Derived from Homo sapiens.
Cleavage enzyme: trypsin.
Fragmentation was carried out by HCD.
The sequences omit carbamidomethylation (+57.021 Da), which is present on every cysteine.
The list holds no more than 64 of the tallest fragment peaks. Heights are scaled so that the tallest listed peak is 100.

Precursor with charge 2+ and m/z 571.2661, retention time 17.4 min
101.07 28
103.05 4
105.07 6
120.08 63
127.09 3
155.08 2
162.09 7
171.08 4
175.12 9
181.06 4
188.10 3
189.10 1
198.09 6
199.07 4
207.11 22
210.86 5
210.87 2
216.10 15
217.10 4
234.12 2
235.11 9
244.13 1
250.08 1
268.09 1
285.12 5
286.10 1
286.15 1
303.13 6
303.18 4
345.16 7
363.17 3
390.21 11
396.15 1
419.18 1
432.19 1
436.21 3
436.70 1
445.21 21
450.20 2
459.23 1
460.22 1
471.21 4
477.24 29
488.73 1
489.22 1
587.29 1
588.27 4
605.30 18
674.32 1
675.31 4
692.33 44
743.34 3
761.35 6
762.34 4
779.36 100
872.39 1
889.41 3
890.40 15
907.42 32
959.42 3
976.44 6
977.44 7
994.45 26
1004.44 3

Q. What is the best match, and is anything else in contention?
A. FSQSSQSSQR - 99%

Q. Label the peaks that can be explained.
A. 779.36 -> y7; 120.08 -> imm(F); 692.33 -> y6; 907.42 -> y8; 477.24 -> y4; 101.07 -> imm(Q); 994.45 -> y9; 207.11 -> a2; 445.21 -> y8-H2O++; 605.30 -> y5; 890.40 -> y8-NH3; 216.10 -> int. SQ; 390.21 -> y3; 175.12 -> y1; 235.11 -> b2; 345.16 -> b3-H2O; 977.44 -> y9-NH3; 976.44 -> y9-H2O; 198.09 -> int. SQ-H2O; 303.13 -> int. SQS; 761.35 -> y7-H2O; 285.12 -> int. SQS-H2O; 588.27 -> y5-NH3; 762.34 -> y7-NH3; 303.18 -> y2; 675.31 -> y6-NH3; 217.10 -> b2-H2O; 889.41 -> y8-H2O; 363.17 -> b3; 188.10 -> int. SQ-CO; 450.20 -> b4; 286.15 -> y2-NH3; 488.73 -> y9-H2O++; 460.22 -> y4-NH3; 489.22 -> y9-NH3++; 674.32 -> y6-H2O; 587.29 -> y5-H2O; 459.23 -> y4-H2O; 432.19 -> b4-H2O

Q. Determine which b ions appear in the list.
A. b2, b3 and b4.

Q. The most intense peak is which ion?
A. It is y7 at m/z 779.36: the last 7 residues (SSQSSQR), charge 1+.